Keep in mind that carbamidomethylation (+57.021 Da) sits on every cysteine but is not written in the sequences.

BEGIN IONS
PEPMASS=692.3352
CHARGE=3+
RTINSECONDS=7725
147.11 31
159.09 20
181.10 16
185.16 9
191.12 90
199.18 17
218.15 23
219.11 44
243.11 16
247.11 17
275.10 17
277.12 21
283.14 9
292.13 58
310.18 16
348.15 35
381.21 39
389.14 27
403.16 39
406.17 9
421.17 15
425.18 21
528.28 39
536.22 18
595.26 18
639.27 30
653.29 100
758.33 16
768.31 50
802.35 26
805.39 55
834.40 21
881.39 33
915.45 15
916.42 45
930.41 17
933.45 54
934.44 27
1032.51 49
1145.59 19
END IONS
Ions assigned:
147.11: y1
191.12: a2
218.15: y2
219.11: b2
243.11: QN internal
277.12: FE internal
292.13: YQ internal
348.15: b3
381.21: y3
403.16: EYQ-H2O internal
406.17: QNY internal
421.17: EYQ internal
425.18: NYF internal
528.28: y4
639.27: b5
802.35: b6
805.39: y6
916.42: y7-NH3
930.41: b7
933.45: y7
1032.51: y8
1145.59: y9
Match: AFEYQYQIVQNYFYAK (prob. 0.99)
Precursor mass error: +0.1 ppm | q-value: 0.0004

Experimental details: The sample: organism: Bdellovibrio bacteriovorus; material: cells; extract: whole cell extract; method: Q Exactive, HCD, 120 min gradient. The digestion used trypsin. Peptides were fragmented with HCD.